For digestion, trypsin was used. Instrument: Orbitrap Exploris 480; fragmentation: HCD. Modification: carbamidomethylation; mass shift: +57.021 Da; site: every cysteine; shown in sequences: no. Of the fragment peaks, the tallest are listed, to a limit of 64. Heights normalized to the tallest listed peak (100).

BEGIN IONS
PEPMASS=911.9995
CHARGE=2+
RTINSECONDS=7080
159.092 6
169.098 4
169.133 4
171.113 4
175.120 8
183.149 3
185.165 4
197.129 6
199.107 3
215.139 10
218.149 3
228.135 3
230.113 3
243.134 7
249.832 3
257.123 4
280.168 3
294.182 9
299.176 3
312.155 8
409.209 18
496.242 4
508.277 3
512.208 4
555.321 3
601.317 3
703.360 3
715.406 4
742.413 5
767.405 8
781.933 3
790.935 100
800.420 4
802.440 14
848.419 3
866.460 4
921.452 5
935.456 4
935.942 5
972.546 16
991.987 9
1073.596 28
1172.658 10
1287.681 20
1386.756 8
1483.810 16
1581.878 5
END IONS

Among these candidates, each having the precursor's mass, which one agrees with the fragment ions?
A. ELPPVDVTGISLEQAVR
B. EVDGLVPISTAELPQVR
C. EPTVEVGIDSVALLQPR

A
Ion matches (b and y): 12 for A, 1 for B and 1 for C.

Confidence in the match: very high
Marked peaks: 169.133 [internal-PV-CO] | 171.113 [internal-GI] | 175.120 [y1] | 197.129 [internal-PV] | 215.139 [a2] | 243.134 [b2] | 294.182 [internal-PPV] | 312.155 [internal-PVD] | 409.209 [internal-PPVD] | 508.277 [internal-PPVDV] | 715.406 [y6] | 742.413 [y14^2] | 781.933 [y15-H2O^2] | 790.935 [y15^2] | 802.440 [y7] | 972.546 [y9] | 1073.596 [y10] | 1172.658 [y11] | 1287.681 [y12] | 1386.756 [y13] | 1483.810 [y14]